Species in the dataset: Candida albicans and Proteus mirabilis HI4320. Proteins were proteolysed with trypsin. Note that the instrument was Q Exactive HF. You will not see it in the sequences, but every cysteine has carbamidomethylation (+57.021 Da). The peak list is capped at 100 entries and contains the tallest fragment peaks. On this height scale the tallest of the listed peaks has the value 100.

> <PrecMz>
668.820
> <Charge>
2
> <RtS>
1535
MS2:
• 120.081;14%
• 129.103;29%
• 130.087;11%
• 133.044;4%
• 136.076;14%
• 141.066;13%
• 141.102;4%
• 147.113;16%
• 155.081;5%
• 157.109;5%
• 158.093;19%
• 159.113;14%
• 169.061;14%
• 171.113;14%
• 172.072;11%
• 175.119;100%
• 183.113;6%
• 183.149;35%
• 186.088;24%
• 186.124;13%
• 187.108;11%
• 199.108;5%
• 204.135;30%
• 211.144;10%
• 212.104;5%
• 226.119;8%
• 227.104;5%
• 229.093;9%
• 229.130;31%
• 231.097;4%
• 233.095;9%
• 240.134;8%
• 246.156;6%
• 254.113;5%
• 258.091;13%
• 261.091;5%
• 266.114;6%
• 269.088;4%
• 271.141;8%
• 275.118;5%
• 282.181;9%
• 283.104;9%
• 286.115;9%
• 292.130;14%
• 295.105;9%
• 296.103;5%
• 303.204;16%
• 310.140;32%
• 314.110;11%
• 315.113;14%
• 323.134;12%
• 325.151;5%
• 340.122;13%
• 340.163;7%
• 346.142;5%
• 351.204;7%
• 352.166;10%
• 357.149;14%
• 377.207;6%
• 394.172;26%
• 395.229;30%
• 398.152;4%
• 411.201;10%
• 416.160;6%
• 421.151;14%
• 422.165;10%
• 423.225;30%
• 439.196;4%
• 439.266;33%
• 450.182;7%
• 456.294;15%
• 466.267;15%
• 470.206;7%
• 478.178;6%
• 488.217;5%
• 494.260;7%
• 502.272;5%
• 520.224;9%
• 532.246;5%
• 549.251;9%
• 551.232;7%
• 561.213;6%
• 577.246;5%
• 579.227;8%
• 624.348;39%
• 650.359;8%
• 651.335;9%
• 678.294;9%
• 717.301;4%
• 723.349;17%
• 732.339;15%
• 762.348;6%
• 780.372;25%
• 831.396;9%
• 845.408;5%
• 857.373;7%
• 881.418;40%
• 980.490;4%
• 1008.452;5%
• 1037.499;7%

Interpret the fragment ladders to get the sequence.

The uncharged mass of the precursor at m/z 668.820 (2+) is 1335.625 Da.

y ions: C-terminus first, starting mass water plus a proton (19.018):
y1 147.113: +128.095 = K
y2 204.135: +57.022 = G
y3 303.204: +99.069 = V
y4 466.267: +163.063 = Y
y6 723.349: +257.082 = a gap that could be C(+57.02) + P, or E + Q
y7 780.372: +57.023 = G
y8 881.418: +101.046 = T
y9 980.490: +99.072 = V
y10 1037.499: +57.009 = G
Delta mass, final y ion to intact peptide (MH+): 299.13 = a gap (residues unknown)

Here is the b series, read from the N-terminus and starting from a proton (1.007):
b2 186.088: +185.081 = a gap that could be A + N, or G + Q
b4 357.149: +171.061 = a gap that could be G + N

Between the cleavages of b 186.088 and y 1037.499, by the precursor mass: 114.05 = N

Sequence with mass gaps: [185.081 Da]NGVTG[257.082 Da]YVGK.

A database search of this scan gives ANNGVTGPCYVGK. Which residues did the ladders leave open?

Gap 185.081 -> AN (185.080)
Gap 257.082 -> PC(cam) (257.083)
Its calculated mass is 1335.624 Da, and the precursor gives 1335.625.

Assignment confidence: very strong, 99%
Labelled peaks:
- 147.113: y1
- 204.135: y2
- 303.204: y3
- 466.267: y4
- 723.349: y6
- 780.372: y7
- 881.418: y8
- 980.490: y9
- 1037.499: y10
- 186.088: b2
- 357.149: b4
- 129.103: y1-H2O
- 130.087: y1-NH3
- 186.124: y2-H2O
- 187.108: y2-NH3
- 169.061: b2-NH3
- 283.104: b3-NH3
- 340.122: b4-NH3
- 439.196: b5-NH3
- 158.093: a2
- 271.141: int NGV
- 286.115: int NNG
- 315.113: int GPC
- 416.160: int TGPC
- 421.151: int PCY
- 478.178: int GPCY
- 520.224: int PCYV
- 577.246: int PCYVG
- 133.044: Imm-C(cam)
- 136.076: Imm-Y